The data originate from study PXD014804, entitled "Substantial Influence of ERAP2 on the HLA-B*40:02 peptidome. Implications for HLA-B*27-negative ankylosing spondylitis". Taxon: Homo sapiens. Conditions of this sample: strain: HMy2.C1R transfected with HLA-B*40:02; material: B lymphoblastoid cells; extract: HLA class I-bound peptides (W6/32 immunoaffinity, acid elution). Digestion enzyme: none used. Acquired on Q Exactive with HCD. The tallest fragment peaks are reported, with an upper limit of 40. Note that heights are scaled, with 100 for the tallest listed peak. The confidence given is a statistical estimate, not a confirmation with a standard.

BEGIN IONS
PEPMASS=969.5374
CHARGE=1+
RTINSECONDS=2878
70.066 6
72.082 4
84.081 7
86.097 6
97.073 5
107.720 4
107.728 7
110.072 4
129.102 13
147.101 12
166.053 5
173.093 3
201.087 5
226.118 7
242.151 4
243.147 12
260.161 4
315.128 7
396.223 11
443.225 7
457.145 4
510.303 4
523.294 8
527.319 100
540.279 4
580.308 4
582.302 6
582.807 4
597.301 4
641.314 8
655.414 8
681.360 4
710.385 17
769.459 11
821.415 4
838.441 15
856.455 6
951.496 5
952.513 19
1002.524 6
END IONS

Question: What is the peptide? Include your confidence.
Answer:
1. AENKPGLQI | 0.99

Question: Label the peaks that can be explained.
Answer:
  70.066 P immonium
  84.081 K-NH3 immonium
  86.097 L/I immonium
  173.093 a(2)
  201.087 b(2)
  242.151 y(2)-H2O
  243.147 int. NK
  260.161 y(2)
  315.128 b(3)
  396.223 int. PGLQ
  443.225 b(4)
  527.319 y(5)
  540.279 b(5)
  597.301 b(6)
  655.414 y(6)
  710.385 b(7)
  769.459 y(7)
  821.415 b(8)-NH3
  838.441 b(8)
  952.513 prec-NH3

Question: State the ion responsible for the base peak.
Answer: m/z: 527.319 | Ion: y(5) | Description: the last 5 residues (PGLQI), charge 1+

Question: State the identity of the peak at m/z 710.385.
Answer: The peak at m/z 710.385 belongs to b(7), i.e. the first 7 residues (AENKPGL), charge 1+.